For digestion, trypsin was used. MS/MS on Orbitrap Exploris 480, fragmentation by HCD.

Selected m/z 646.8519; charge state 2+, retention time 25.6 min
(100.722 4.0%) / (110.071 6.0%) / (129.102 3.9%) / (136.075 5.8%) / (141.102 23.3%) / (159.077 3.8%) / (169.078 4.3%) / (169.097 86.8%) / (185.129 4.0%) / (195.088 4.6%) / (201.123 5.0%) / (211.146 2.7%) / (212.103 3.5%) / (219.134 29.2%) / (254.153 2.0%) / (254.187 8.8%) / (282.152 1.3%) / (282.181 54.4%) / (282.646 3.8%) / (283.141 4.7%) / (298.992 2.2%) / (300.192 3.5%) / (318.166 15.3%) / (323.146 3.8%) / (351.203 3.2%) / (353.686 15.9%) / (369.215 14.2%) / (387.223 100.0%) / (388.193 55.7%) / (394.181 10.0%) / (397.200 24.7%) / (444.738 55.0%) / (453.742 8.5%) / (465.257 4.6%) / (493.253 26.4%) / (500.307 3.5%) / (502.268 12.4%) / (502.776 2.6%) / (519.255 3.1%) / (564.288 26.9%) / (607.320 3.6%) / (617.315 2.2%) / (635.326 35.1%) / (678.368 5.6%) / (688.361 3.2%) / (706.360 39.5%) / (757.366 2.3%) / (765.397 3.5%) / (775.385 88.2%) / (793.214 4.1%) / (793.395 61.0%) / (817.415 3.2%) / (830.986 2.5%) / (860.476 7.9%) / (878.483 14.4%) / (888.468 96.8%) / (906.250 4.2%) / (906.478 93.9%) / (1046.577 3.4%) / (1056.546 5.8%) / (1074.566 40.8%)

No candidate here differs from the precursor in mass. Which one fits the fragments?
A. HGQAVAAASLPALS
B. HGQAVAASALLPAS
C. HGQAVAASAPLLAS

A - HGQAVAAASLPALS. Matches (b and y ions) = 18 for A, 13 for B and 11 for C.

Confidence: near certain
Fragment assignments:
* 110.071 = Imm-H
* 141.102 = int. PA-CO
* 159.077 = int. AS
* 169.097 = int. PA
* 185.129 = int. AL
* 195.088 = b2
* 201.123 = y2-H2O
* 211.146 = int. LP
* 219.134 = y2
* 282.181 = int. LPA
* 318.166 = b7++
* 323.146 = b3
* 353.686 = b8++
* 369.215 = y4-H2O
* 387.223 = y4
* 388.193 = b9-H2O++
* 394.181 = b4
* 397.200 = b9++
* 444.738 = b10-H2O++
* 453.742 = b10++
* 465.257 = a5
* 493.253 = b5
* 500.307 = y5
* 502.268 = b11++
* 564.288 = b6
* 617.315 = b7-H2O
* 635.326 = b7
* 678.368 = a8
* 706.360 = b8
* 765.397 = a9
* 775.385 = b9-H2O
* 793.395 = b9
* 878.483 = a10
* 888.468 = b10-H2O
* 906.478 = b10
* 1046.577 = a12
* 1074.566 = b12